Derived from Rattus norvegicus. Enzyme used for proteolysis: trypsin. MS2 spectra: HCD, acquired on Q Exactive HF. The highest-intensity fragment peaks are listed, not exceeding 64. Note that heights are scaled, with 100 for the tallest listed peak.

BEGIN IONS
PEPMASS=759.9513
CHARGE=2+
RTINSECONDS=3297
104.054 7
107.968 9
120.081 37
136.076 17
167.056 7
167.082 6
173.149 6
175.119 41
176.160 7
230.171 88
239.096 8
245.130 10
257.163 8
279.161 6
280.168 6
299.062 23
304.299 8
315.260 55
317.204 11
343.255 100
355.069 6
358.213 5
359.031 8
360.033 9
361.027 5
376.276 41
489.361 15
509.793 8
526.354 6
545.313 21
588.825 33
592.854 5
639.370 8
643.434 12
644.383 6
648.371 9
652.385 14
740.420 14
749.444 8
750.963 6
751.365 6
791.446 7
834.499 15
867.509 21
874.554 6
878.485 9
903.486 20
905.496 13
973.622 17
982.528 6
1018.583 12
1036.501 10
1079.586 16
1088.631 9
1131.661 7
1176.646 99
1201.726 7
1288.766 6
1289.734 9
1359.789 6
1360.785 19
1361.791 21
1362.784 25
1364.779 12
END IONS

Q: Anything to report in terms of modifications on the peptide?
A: Yes, as follows: a TMT 6/10/11-plex tag on the N-terminus.

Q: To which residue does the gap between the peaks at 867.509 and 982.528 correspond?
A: With a residue mass of 115.027, aspartate (D) matches the gap of 115.019.

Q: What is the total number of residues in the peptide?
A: Residue count: 11.

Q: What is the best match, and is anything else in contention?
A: {"(+229.16)-LPPDFFSVLVR": "99%"}

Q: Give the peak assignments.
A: 120.081 is F immonium, 175.119 is y1, 230.171 is whole tag, 257.163 is y2-NH3, 315.260 is a1, 343.255 is b1, 588.825 is y10++, 652.385 is b4, 867.509 is y7, 982.528 is y8, 1079.586 is y9, 1176.646 is y10
Likely also present: (+229.16)-SLDVFNIILVR (2+, m/z 759.47): 545.313 is b3, 644.383 is b4, 791.446 is b5, 874.554 is y7, 905.496 is b6, 973.622 is y8, 1018.583 is b7, 1131.661 is b8, 1201.726 is y10